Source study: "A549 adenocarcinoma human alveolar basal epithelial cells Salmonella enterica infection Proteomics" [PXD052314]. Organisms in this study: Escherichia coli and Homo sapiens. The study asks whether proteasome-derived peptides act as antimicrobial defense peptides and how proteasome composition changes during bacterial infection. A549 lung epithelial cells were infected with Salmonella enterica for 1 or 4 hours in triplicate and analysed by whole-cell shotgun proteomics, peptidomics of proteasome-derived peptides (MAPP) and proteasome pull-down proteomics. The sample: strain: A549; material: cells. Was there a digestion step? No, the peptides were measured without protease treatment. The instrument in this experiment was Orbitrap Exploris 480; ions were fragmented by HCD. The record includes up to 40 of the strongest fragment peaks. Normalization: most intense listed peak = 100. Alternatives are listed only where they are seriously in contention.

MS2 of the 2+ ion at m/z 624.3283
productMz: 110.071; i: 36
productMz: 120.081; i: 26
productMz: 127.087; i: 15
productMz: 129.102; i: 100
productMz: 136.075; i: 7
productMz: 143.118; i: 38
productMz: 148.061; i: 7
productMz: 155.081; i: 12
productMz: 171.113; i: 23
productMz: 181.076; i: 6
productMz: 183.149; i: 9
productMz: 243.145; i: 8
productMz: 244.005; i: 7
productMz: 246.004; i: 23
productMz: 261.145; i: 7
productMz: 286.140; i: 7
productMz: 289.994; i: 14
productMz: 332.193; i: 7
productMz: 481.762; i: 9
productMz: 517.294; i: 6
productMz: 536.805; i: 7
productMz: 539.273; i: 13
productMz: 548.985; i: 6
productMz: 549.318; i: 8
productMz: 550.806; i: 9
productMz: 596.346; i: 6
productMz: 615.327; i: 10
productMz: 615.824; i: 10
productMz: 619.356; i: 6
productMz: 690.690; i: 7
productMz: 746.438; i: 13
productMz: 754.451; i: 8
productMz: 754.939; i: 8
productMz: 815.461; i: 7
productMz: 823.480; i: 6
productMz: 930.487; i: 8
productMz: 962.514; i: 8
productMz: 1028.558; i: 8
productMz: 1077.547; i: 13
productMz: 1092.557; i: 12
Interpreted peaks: 143.118 a2 | 148.061 y1 | 171.113 b2 | 261.145 y2 | 286.140 b3 | 481.762 y8(2+) | 517.294 y4 | 539.273 y9(2+) | 550.806 b10(2+) | 615.327 parent-18(2+) | 615.824 parent-17(2+) | 746.438 y6 | 962.514 y8 | 1077.547 y9
Peptide candidates: {"GLDSETKKQLE": "99%"}
Modified residues: none | Calculated monoisotopic mass: 1246.6405 Da | Bonds covered: 6 of 10 | Measured neutral mass: 1246.642 Da | Residues whose order the peaks leave open: G1-L2, S4-E5, T6-K7, K8-Q9